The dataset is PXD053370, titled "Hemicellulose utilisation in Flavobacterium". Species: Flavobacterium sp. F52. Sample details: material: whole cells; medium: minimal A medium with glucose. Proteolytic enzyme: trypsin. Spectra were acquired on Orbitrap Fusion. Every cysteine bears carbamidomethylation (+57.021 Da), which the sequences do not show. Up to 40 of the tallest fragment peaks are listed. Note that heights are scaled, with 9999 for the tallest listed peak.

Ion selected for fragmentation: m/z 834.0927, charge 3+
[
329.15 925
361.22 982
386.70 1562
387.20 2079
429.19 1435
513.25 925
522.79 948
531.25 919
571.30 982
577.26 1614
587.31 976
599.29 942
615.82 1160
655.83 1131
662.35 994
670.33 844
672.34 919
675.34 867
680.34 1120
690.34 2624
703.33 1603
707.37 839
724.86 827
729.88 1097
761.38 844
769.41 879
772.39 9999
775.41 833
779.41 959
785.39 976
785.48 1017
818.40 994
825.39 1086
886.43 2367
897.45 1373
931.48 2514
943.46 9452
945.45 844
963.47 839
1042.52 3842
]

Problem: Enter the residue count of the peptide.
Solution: Residues: 24.

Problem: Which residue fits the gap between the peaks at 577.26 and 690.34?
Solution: Spacing 113.08 -> leucine or isoleucine (L/I), residue mass 113.08.

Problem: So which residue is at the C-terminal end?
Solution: Arginine (R).

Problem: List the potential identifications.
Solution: FTAEQIAGILEGEVVGNPNAEVSR
Probability correct: 99%

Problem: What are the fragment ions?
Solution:
m/z 361.22: y_3
m/z 386.70: y_7^2
m/z 429.19: int LEGE
m/z 513.25: y_10-NH3^2
m/z 571.30: y_11^2
m/z 577.26: b_5
m/z 662.35: a_6
m/z 672.34: b_6-H2O
m/z 675.34: y_6
m/z 690.34: b_6
m/z 761.38: b_7
m/z 772.39: y_7
m/z 785.39: y_15^2
m/z 818.40: b_8
m/z 886.43: y_8
m/z 897.45: y_18-NH3^2
m/z 931.48: b_9
m/z 943.46: y_9
m/z 1042.52: y_10

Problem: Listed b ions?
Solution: b5, b6, b7, b8 and b9.

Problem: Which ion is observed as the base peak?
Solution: The peak at m/z 772.39 comes from y_7, that is, the last 7 residues (PNAEVSR), charge 1+.

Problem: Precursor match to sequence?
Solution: Calculated m/z 834.0941 implies an error of -1.7 ppm.